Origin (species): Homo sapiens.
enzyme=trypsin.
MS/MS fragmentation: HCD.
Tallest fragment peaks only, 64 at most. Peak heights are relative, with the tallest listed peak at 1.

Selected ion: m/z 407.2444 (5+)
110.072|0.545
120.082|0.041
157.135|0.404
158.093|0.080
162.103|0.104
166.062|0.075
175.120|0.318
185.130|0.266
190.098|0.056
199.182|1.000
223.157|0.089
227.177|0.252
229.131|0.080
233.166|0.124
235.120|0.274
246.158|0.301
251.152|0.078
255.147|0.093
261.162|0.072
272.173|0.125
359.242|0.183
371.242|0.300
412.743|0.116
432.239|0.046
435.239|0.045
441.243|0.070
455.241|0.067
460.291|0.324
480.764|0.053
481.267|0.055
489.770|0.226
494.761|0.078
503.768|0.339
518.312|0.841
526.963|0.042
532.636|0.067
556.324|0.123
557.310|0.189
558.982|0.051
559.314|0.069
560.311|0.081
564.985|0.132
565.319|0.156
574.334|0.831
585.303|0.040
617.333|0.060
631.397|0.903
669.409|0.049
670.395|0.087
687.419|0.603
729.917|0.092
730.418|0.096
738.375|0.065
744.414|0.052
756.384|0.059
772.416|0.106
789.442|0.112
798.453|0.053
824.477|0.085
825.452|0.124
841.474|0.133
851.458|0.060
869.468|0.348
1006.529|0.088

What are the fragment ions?
- y1, 175.120
- y2, 246.158
- y3, 359.242
- y4, 460.291
- y5, 574.334
- y6, 687.419
- y7, 824.477
- y7(2+), 412.743
- y12(2+), 729.917
- y13(2+), 798.453
- y13(3+), 532.636
- y14(3+), 564.985
- b2, 227.177
- y1-NH3, 158.093
- y2-NH3, 229.131
- y5-H2O, 556.324
- y5-NH3, 557.310
- y6-H2O, 669.409
- y6-NH3, 670.395
- y13-H2O(2+), 789.442
- a2, 199.182
- LA-CO internal, 157.135
- LA internal, 185.130
- LH-CO internal, 223.157
- PH internal, 235.120
- LH internal, 251.152
- PHTRYT internal, 756.384
- imm(H), 110.072
- y14(3+) 13C, 565.319
- y12(2+) 13C, 730.418

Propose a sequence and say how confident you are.
LLIPHTRYTLHINTLAR [99%]

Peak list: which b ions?
b2.

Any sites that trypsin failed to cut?
The enzyme failed to cut after R7, giving a count of 1.

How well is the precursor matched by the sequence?
m/z (calc) = 407.2421; error = +5.6 ppm.

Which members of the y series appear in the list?
y1, y2, y3, y4, y5, y6, y7, y12, y13 and y14.